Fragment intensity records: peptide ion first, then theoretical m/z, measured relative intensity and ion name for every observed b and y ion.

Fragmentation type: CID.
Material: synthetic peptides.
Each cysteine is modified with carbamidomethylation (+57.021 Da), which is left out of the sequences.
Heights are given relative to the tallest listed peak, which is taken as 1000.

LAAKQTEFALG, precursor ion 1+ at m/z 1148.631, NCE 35
[
	512.319   50 b5
	613.367   30 b6
	742.409   110 b7
	765.378   20 y7
	889.478   300 b8
	893.473   50 y8
	960.515   410 b9
	964.510   50 y9
	1073.599   1000 b10
]

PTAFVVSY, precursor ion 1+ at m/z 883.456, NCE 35
[
	270.145   40 b3
	368.182   10 y3
	417.213   370 b4
	516.282   660 b5
	614.318   50 y5
	615.350   1000 b6
	685.356   30 y6
	702.382   520 b7
]

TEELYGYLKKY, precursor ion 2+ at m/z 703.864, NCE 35
[
	231.098   380 b2
	310.176   460 y2
	360.140   540 b3
	438.271   260 y3
	467.755   40 y7 2+
	473.224   280 b4
	524.297   110 y8 2+
	551.355   230 y4
	588.819   810 y9 2+
	613.327   150 b10 2+
	636.288   140 b5
	653.340   140 y10 2+
	693.309   60 b6
	714.419   90 y5
	771.440   930 y6
	856.372   200 b7
	934.503   1000 y7
	969.456   360 b8
	1047.587   390 y8
	1097.551   160 b9
	1176.630   380 y9
	1225.646   110 b10
]

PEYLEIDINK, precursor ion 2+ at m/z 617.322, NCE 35
[
	227.103   290 b2
	261.156   50 y2
	374.240   170 y3
	390.166   290 b3
	489.267   280 y4
	503.250   150 b4
	504.274   30 y8 2+
	602.351   290 y5
	632.293   170 b5
	731.393   480 y6
	745.377   190 b6
	844.477   370 y7
	860.404   240 b7
	973.488   60 b8
	1007.541   1000 y8
	1087.531   40 b9
	1136.583   130 y9
]

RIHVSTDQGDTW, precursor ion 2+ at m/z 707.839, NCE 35
[
	205.097   10 y1
	270.192   40 b2
	306.145   130 y2
	405.217   30 b7 2+
	407.251   140 b3
	469.246   80 b8 2+
	478.193   130 y4
	497.757   50 b9 2+
	506.320   470 b4
	555.270   730 b10 2+
	593.352   100 b5
	606.252   1000 y5
	694.399   70 b6
	721.279   30 y6
	809.426   560 b7
	822.326   40 y7
	909.358   150 y8
	937.485   210 b8
	994.506   90 b9
	1008.427   70 y9
	1109.533   370 b10
	1145.486   60 y10
	1210.581   60 b11
]

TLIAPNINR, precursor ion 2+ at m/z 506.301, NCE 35
[
	215.139   550 b2
	289.162   30 y2
	307.174   230 y5 2+
	328.223   390 b3
	342.693   30 y6 2+
	399.260   820 b4
	455.777   20 y8 2+
	516.289   10 y4
	613.342   1000 y5
	684.379   840 y6
	723.440   20 b7
	797.463   930 y7
]

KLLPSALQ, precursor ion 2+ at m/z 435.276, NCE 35
[
	147.076   160 y1
	242.186   50 b2
	260.160   70 y2
	331.198   20 y3
	355.270   840 b3
	362.242   30 b7 2+
	418.230   50 y4
	452.323   30 b4
	515.282   1000 y5
	539.355   20 b5
	610.392   110 b6
	628.366   90 y6
	723.476   490 b7
]

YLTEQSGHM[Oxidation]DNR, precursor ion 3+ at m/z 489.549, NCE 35
[
	277.155   180 b2
	289.162   60 y2
	378.202   20 b3
	416.672   20 y7 2+
	480.701   110 y8 2+
	545.223   80 y9 2+
	589.743   30 b10 2+
	595.746   1000 y10 2+
	652.288   80 y11 2+
]

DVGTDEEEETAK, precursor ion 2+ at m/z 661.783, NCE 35
[
	215.103   150 b2
	218.150   30 y2
	272.124   40 b3
	319.198   80 y3
	373.172   110 b4
	448.240   90 y4
	475.701   10 y8 2+
	488.199   60 b5
	526.225   20 y9 2+
	554.736   600 y10 2+
	577.283   130 y5
	604.270   60 y11 2+
	617.241   110 b6
	706.325   150 y6
	746.284   70 b7
	835.368   190 y7
	875.326   40 b8
	950.395   430 y8
	1004.369   70 b9
	1051.443   110 y9
	1105.417   40 b10
	1108.464   1000 y10
	1176.454   60 b11
]

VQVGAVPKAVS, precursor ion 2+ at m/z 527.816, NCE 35
[
	205.118   20 y2
	228.134   460 b2
	276.155   50 y3
	327.203   270 b3
	384.224   40 b4
	404.250   20 y4
	414.253   30 y9 2+
	425.761   150 b9 2+
	455.261   190 b5
	475.295   640 b10 2+
	478.282   80 y10 2+
	501.303   540 y5
	554.330   340 b6
	600.372   200 y6
	651.382   20 b7
	671.409   90 y7
	728.430   620 y8
	779.477   10 b8
	827.499   1000 y9
	850.515   150 b9
	949.583   130 b10
]

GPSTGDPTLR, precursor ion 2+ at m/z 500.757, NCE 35
[
	155.081   53 b2
	175.119   32 y1
	242.114   105 b3
	288.203   21 y2
	343.161   147 b4
	380.203   11 y7 2+
	389.251   21 y3
	400.183   53 b5
	423.719   63 y8 2+
	472.246   126 y9 2+
	486.303   1000 y4
	515.210   211 b6
	601.330   347 y5
	612.262   11 b7
	658.352   779 y6
	759.400   379 y7
	826.394   53 b9
	846.432   389 y8
]

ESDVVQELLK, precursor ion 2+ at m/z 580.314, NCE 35
[
	217.082   20 b2
	260.197   100 y2
	332.109   30 b3
	373.281   70 y3
	414.763   30 y7 2+
	431.177   70 b4
	472.277   30 y8 2+
	502.324   450 y4
	515.793   20 y9 2+
	530.246   70 b5
	630.382   900 y5
	658.304   20 b6
	729.451   1000 y6
	787.347   10 b7
	828.519   60 y7
	900.431   40 b8
	943.546   70 y8
	1013.515   50 b9
]

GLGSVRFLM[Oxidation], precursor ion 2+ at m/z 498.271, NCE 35
[
	166.053   180 y1
	171.113   170 b2
	228.134   50 b3
	279.137   110 y2
	315.166   100 b4
	341.191   50 y5 2+
	384.707   210 y6 2+
	413.218   660 y7 2+
	414.235   120 b5
	415.748   50 b8 2+
	426.206   190 y3
	469.760   130 y8 2+
	570.336   160 b6
	582.307   490 y4
	681.375   470 y5
	717.404   160 b7
	768.407   150 y6
	825.429   1000 y7
	830.488   680 b8
]

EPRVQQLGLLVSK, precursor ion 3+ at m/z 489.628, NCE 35
[
	234.145   50 y2
	280.194   10 y5 2+
	305.669   50 b5 2+
	308.705   10 y6 2+
	333.213   90 y3
	365.247   80 y7 2+
	426.240   60 b7 2+
	429.276   40 y8 2+
	446.297   310 y4
	482.272   10 b4
	559.381   250 y5
	616.403   1000 y6
	617.369   310 b11 2+
	729.487   190 y7
	738.389   10 b6
	857.545   70 y8
]